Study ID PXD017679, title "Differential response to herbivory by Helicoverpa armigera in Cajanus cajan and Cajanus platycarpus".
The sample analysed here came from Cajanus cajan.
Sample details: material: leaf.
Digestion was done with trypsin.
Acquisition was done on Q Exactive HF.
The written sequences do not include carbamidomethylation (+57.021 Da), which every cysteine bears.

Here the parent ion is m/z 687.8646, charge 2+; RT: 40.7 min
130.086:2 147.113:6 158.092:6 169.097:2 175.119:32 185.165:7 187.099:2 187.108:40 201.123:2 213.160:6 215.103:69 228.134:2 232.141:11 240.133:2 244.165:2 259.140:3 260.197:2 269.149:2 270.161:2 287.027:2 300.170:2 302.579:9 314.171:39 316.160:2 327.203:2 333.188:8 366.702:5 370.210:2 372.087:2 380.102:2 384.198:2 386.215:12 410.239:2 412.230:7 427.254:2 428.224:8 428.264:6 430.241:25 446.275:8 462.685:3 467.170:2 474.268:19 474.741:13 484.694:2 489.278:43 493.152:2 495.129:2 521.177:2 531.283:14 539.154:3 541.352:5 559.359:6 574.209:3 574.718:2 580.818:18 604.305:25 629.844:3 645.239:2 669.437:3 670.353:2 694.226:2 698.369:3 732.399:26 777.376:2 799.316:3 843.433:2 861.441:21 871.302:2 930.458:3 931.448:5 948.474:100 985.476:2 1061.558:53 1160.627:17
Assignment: DVVISEKDGVSAR (99%)
Formula: C57H99N17O22 | Theoretical neutral mass: 1373.7151 Da | Mass error: -0.3 ppm | Explained intensity: 75% | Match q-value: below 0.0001 | Protein: Gibberellin receptor GID1L2 (KK1_020579, A0A151UAN3) | Location: 107-119 | Taxon: Cajanus cajan | Stretches of unproven order: D1-V2, G9-V10, S11-A12
Fragment ions:
- y9, 948.474
- b2, 215.103
- y10, 1061.558
- y5, 489.278
- a2, 187.108
- b3, 314.171
- y1, 175.119
- y7, 732.399
- y6, 604.305
- y8, 861.441
- y11(2+), 580.818
- y11, 1160.627
- y10(2+), 531.283
- y9(2+), 474.741
- b7(2+), 386.215
- y3, 333.188
- int VI-CO, 185.165
- y1-NH3, 158.092
- int VI, 213.160
- y7(2+), 366.702
- y9-NH3, 931.448
- y9-H2O, 930.458
- b4, 427.254
- y3-NH3, 316.160
- y8-H2O, 843.433
- int IS, 201.123